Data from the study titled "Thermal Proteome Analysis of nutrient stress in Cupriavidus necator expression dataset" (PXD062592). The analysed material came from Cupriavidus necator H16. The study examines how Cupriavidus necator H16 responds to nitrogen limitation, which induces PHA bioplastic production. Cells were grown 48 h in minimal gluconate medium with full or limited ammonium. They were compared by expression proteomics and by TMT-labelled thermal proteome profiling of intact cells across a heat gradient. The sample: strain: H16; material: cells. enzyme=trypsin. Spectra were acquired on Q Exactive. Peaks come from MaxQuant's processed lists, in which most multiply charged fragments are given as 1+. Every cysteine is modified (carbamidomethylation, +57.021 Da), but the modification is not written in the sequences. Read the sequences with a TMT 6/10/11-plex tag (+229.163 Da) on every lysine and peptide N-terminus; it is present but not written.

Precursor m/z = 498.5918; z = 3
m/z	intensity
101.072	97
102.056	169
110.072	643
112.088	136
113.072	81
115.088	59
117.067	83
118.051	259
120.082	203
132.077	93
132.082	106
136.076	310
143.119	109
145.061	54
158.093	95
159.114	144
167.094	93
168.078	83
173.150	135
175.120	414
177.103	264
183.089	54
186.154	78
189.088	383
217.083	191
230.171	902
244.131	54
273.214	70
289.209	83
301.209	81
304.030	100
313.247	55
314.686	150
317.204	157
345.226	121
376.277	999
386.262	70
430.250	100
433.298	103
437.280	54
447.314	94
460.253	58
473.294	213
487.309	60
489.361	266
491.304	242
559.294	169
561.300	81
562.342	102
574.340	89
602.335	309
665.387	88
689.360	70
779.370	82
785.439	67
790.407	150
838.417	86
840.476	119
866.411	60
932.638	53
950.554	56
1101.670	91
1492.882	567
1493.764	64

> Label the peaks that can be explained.
376.277 -> y1, 491.304 -> y2, 314.686 -> y3++, 301.209 -> b1, 430.250 -> b2, 559.294 -> b3, 866.411 -> b6, 473.294 -> y2-H2O, 273.214 -> a1, 838.417 -> a6, 1493.764 -> parent, 102.056 -> imm E, 110.072 -> imm H, 136.076 -> imm Y, 230.171 -> intact tag

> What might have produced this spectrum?
AEEYGSHDK
Match probability: 99%
Could also be: none in contention

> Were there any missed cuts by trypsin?
None were missed.